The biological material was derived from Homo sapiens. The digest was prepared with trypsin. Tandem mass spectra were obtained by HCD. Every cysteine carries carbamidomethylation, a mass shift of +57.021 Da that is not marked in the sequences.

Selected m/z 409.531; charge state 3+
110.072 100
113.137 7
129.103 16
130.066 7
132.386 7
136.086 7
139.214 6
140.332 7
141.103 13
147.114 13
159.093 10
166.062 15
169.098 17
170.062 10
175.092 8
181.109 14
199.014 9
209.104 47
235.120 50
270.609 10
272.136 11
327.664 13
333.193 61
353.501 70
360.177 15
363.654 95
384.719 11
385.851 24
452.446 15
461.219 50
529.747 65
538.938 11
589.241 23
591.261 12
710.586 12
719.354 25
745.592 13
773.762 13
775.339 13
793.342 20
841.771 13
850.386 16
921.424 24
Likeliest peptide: APHAMDRDWK 99%
Chemical formula: C53H79N17O15S; Calculated mass: 1225.5662 Da; Matched intensity: 64%; Bond coverage: 7 of 9; Protein match: Cell division cycle protein 20 homolog B (CDC20B, Q86Y33); Measured neutral mass: 1225.571 Da; Order not shown by the fragments: D6-D8
Labelled peaks:
* 110.072 = H immonium
* 353.501 = y8+++
* 529.747 = y8++
* 333.193 = y2
* 461.219 = y7++
* 235.120 = internal PH
* 209.104 = internal HA
* 719.354 = y5
* 385.851 = y9+++
* 921.424 = y7
* 169.098 = b2
* 850.386 = y6
* 129.103 = y1-H2O
* 360.177 = y5++
* 181.109 = internal HA-CO
* 147.114 = y1
* 141.103 = a2
* 272.136 = internal DR
* 159.093 = W immonium